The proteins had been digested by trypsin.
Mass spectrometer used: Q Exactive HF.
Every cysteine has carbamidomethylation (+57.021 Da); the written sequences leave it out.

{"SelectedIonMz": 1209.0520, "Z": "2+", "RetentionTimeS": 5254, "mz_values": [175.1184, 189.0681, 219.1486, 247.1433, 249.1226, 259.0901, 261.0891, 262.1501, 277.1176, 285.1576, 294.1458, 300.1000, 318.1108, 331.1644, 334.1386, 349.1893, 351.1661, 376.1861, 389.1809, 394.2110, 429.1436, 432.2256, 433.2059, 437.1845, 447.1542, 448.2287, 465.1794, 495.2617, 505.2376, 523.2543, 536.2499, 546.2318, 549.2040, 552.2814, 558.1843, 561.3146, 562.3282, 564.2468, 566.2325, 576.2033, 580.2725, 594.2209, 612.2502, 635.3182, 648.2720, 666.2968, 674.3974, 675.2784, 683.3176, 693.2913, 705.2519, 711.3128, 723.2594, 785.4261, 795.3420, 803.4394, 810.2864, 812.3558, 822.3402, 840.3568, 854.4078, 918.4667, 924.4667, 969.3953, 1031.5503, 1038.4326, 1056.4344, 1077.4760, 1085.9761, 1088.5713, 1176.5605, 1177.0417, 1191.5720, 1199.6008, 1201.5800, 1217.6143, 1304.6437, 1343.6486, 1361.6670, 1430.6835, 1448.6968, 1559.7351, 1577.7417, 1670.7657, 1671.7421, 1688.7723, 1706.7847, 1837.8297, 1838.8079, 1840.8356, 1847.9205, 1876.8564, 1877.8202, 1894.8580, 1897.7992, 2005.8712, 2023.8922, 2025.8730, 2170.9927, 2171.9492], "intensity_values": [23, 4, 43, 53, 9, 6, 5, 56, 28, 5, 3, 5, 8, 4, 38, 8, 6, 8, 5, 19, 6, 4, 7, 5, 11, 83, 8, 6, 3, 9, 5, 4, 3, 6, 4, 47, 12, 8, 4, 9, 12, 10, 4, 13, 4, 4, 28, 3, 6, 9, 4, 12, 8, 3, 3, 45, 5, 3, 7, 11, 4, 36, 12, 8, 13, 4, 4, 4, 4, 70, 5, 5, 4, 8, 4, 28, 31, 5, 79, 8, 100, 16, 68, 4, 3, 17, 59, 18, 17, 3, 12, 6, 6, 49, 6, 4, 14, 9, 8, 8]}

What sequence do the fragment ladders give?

Precursor m/z 1209.0520, charge 2+, neutral mass 2416.089 Da.

y series | from C-terminus | start H2O + H+ (19.018):
y1 175.1184: +156.1006 = R
y2 262.1501: +87.0317 = S
y3 448.2287: +186.0786 = W
y4 561.3146: +113.0859 = L/I
y5 674.3974: +113.0828 = L/I
y6 803.4394: +129.0420 = E
y7 918.4667: +115.0273 = D
y8 1031.5503: +113.0836 = L/I
y9 1088.5713: +57.0210 = G
y10 1217.6143: +129.0430 = E
y11 1304.6437: +87.0294 = S
y12 1361.6670: +57.0233 = G
y13 1448.6968: +87.0298 = S
y14 1577.7417: +129.0449 = E
y15 1706.7847: +129.0430 = E
y16 1837.8297: +131.0450 = M
y17 1894.8580: +57.0283 = G
y18 2023.8922: +129.0342 = E
Step from the final y ion to the whole peptide (MH+): 393.20 = an unresolved gap

b series, read from the N-terminus, beginning at a proton (1.007):
b2 247.1433: +246.1360 = perhaps F + V (order unknown)
b3 394.2110: +147.0677 = F
b4 523.2543: +129.0433 = E
b5 580.2725: +57.0182 = G
b6 711.3128: +131.0403 = M
b7 840.3568: +129.0440 = E
b8 969.3953: +129.0385 = E
b9 1056.4344: +87.0391 = S

Together the steps give <246.1360>FEGMEESGSEGLDELLWSR, with each open stretch written as its mass. L is written for L/I.

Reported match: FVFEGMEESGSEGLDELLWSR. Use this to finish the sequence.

246.1360: FV, 246.137 by calculation
Total: 2416.089 Da calculated, 2416.089 Da from the precursor.

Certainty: confident, 99%
Labelled peaks: 175.1184 -> y(1) +R | 262.1501 -> y(2) +S | 448.2287 -> y(3) +W | 561.3146 -> y(4) +L | 674.3974 -> y(5) +L | 803.4394 -> y(6) +E | 918.4667 -> y(7) +D | 1031.5503 -> y(8) +L | 1088.5713 -> y(9) +G | 1217.6143 -> y(10) +E | 1304.6437 -> y(11) +S | 1361.6670 -> y(12) +G | 1448.6968 -> y(13) +S | 1577.7417 -> y(14) +E | 1706.7847 -> y(15) +E | 1837.8297 -> y(16) +M | 1894.8580 -> y(17) +G | 2023.8922 -> y(18) +E | 1085.9761 -> y(19)²⁺ +F | 247.1433 -> b(2) +FV | 394.2110 -> b(3) +F | 523.2543 -> b(4) +E | 580.2725 -> b(5) +G | 711.3128 -> b(6) +M | 840.3568 -> b(7) +E | 969.3953 -> b(8) +E | 1056.4344 -> b(9) +S | 785.4261 -> y(6)-H2O | 1199.6008 -> y(10)-H2O | 1343.6486 -> y(12)-H2O | 1430.6835 -> y(13)-H2O | 1559.7351 -> y(14)-H2O | 1688.7723 -> y(15)-H2O | 1877.8202 -> y(17)-NH3 | 2005.8712 -> y(18)-H2O | 1077.4760 -> y(19)-NH3²⁺ | 505.2376 -> b(4)-H2O | 822.3402 -> b(7)-H2O | 219.1486 -> a(2) | 495.2617 -> a(4) | 552.2814 -> a(5) | 683.3176 -> a(6) | 189.0681 -> internal GM | 249.1226 -> internal FE-CO | 259.0901 -> internal EE | 261.0891 -> internal ME | 277.1176 -> internal FE | 300.1000 -> internal EGM-H2O | 318.1108 -> internal EGM | 334.1386 -> internal FEG | 376.1861 -> internal VFE | 433.2059 -> internal VFEG | 447.1542 -> internal EGME | 465.1794 -> internal FEGM